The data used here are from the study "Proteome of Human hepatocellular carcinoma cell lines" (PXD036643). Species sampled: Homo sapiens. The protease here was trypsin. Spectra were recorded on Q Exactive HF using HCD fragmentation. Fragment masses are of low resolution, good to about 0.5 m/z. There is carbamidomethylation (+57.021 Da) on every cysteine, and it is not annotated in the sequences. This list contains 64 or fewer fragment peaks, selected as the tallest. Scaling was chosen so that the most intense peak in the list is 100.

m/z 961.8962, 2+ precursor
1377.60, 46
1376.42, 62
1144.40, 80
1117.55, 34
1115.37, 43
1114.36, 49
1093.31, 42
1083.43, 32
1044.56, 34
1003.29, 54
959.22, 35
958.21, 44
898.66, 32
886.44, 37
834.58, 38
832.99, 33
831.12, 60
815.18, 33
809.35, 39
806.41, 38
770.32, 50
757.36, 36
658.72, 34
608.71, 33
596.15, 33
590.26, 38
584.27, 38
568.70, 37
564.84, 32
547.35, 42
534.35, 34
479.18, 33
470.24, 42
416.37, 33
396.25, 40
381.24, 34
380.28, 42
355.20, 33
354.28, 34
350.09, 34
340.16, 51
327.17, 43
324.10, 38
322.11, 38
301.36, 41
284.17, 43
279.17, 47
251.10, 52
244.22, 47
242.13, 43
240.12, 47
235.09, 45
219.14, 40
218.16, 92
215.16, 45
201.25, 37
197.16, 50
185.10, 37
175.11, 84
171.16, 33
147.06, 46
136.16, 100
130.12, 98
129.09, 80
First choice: LGIYDADGDGDFDVDDAK + a sodium ion in place of a proton (+21.982 Da) (site open)
Est. probability: 40%
What each peak is: y1 (147.06) | y2 (218.16) | y5 (547.35) | y7 (809.35) | b2 (171.16) | b3 (284.17) | b5 (584.27) | b7 (770.32) | b11 (1114.36) | b13 (1376.42) | y1-H2O (129.09) | immonium Y (136.16) | b11 iso1 (1115.37) | b13 iso1 (1377.60)